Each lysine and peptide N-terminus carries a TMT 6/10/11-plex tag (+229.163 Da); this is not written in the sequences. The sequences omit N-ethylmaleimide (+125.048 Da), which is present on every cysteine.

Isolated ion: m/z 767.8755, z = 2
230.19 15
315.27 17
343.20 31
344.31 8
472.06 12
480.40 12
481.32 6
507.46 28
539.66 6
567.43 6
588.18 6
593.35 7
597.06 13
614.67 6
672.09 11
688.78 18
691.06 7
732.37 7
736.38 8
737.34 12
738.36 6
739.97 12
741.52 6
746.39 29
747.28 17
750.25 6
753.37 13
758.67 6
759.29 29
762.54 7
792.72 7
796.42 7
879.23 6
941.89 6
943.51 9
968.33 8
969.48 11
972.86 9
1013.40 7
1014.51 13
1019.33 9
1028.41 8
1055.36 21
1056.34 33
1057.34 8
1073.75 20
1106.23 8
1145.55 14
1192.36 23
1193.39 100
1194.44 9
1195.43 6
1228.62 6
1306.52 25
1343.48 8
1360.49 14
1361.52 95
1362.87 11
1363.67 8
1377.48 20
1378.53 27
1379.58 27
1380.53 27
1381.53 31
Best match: IHSCFAMTDR
Confidence: 99%
Molecular formula: C63[13C]4H104N17[15N]O19S2; Monoisotopic mass: 1533.7271 Da; Matched intensity: 19%; Protein match: Acyl-Coenzyme A dehydrogenase family, member 12 (Acad12, D3Z7X0); Species: Mus musculus; Precursor neutral mass: 1533.736 Da; Order not fixed by the main ion series: C4-F5, M7-D9
Peak identities:
a1 315.27
b1 343.20
b2 480.40
b6(2+) 507.46
b3 567.43
y5 593.35
y9(2+) 597.06
y7 968.33
b6 1013.40
y8 1055.36
y9 1192.36
b9 1360.49

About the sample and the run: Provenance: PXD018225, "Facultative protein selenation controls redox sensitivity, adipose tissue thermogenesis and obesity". Sample from Mus musculus. The proteins had been digested by trypsin. Instrument: LTQ Orbitrap Velos, CID. MS2 resolution: low (0.5 m/z tolerance).